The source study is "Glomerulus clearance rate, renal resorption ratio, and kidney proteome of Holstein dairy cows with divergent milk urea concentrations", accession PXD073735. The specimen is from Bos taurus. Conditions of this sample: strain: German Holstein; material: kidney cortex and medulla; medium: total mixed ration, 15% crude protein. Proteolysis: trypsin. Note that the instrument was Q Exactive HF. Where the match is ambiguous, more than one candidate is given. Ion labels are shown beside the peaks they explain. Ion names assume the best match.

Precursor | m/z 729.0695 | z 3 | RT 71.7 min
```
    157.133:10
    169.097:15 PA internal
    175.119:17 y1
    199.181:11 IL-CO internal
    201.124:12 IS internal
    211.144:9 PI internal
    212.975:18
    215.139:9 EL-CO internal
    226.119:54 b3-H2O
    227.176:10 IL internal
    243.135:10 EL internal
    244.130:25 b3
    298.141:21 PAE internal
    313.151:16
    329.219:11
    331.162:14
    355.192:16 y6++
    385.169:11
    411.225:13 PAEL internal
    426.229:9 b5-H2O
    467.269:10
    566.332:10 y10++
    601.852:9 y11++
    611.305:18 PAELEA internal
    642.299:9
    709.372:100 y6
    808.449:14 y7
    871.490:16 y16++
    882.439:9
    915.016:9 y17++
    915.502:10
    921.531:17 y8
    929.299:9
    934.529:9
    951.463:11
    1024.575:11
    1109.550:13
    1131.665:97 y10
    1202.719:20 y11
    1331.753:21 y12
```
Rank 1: GSVISPAELEAPILVPHTAQR
Posterior probability: 99%
Modified residues: none | Formula: C97H161N27O30 | Calculated monoisotopic mass: 2184.1903 Da | Error: -1.6 ppm | Cleavages seen: 10 of 20 | From protein: Vacuolar protein sorting-associated protein 52 homolog (VPS52, E1BDC9) | Residues: 351-371 | Species: Bos taurus | Precursor neutral mass: 2184.187 Da | Residues whose order the peaks leave open: G1-V3, P6-L9, P12-I13, P16-Q20